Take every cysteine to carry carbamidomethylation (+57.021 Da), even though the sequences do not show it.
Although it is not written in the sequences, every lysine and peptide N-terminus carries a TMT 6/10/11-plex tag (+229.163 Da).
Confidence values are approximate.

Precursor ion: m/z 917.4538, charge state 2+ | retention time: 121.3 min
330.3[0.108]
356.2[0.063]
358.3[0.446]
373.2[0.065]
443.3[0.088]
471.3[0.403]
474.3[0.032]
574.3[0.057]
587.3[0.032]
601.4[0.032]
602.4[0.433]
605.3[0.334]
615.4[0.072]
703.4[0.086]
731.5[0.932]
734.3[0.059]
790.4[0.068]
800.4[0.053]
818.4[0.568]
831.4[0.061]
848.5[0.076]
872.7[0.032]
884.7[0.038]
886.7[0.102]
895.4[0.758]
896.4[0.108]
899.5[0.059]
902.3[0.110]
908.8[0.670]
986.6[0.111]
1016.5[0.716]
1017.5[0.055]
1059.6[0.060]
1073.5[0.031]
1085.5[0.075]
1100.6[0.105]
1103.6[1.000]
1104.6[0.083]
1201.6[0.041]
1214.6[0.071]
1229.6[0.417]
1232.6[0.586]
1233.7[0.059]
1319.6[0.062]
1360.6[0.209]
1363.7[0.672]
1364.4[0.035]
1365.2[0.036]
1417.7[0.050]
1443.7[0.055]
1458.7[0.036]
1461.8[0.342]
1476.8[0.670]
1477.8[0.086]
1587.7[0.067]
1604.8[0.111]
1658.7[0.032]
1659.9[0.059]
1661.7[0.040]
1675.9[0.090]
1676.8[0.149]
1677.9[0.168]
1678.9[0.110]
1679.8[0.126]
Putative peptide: QLMESPANEMTPTR
Confidence: 0.99
Mods: only the fixed ones; Calculated mass: 1832.8964 Da; Mass error: -1.8 ppm; Intensity explained: 80%; Cleavages seen: 11 of 13; Species: Rattus norvegicus; Residues the ladder does not order: P6-A7, P12-T13
Interpreted peaks:
373.2,y3 +PTR
474.3,y4 +T
605.3,y5 +M
734.3,y6 +E
848.5,y7 +N
1016.5,y9 +PA
1103.6,y10 +S
1232.6,y11 +E
1363.7,y12 +M
1476.8,y13 +L
358.3,b1 +Q
471.3,b2 +L
602.4,b3 +M
731.5,b4 +E
818.4,b5 +S
986.6,b7 +PA
1100.6,b8 +N
1229.6,b9 +E
1360.6,b10 +M
1461.8,b11 +T
1659.9,b13 +PT
356.2,y3-17
587.3,y5-18
831.4,y7-17
1085.5,y10-18
1214.6,y11-18
1458.7,y13-18
800.4,b5-18
1443.7,b11-18
330.3,a1
443.3,a2
574.3,a3
703.4,a4
790.4,a5
1201.6,a9
908.8,precursor-18(2+)
1017.5,y9 13C
1104.6,y10 13C
1233.7,y11 13C
1477.8,y13 13C

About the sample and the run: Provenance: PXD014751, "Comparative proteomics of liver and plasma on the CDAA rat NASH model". Derived from Rattus norvegicus. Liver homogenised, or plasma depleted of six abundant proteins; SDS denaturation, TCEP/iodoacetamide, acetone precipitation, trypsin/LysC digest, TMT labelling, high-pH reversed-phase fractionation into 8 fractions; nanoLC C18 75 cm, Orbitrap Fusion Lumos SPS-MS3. Sample conditions: strain: Han Wistar (RjHan:WI); time: 12 weeks on diet; diet: CDAA and CSAA animals mixed in one TMT plex. Digestion enzyme: trypsin. Spectra were acquired by CID fragmentation; the instrument was Orbitrap Fusion Lumos. Fragments were measured at unit resolution, so match them within 0.5 m/z.